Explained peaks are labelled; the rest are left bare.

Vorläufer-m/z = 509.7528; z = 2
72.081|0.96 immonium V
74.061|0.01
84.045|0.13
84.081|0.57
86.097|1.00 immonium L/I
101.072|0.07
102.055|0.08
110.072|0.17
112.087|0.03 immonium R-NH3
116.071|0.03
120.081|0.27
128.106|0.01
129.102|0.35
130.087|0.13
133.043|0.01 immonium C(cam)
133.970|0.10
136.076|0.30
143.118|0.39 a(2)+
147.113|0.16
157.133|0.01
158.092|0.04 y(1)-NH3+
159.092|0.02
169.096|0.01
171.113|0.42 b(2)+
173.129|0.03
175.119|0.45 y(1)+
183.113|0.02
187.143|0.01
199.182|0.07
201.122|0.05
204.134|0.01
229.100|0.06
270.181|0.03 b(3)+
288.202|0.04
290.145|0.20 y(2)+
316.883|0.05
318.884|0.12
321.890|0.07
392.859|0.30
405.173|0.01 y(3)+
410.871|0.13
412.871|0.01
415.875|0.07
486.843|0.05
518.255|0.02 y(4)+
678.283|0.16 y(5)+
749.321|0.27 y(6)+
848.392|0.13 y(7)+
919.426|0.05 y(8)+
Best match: VAVAC[Carbamidomethyl]LDDR - 0.99
PTMs: carbamidomethylation on C5
Calculated monoisotopic mass: 1017.4913 Da
Explained intensity: 54%
Bond coverage: 8 of 8
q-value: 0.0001
Neutral mass: 1017.491 Da

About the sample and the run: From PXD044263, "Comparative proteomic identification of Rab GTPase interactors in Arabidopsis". The sample analysed here came from Arabidopsis thaliana. Digestion protease: trypsin. The spectra were recorded on Q Exactive.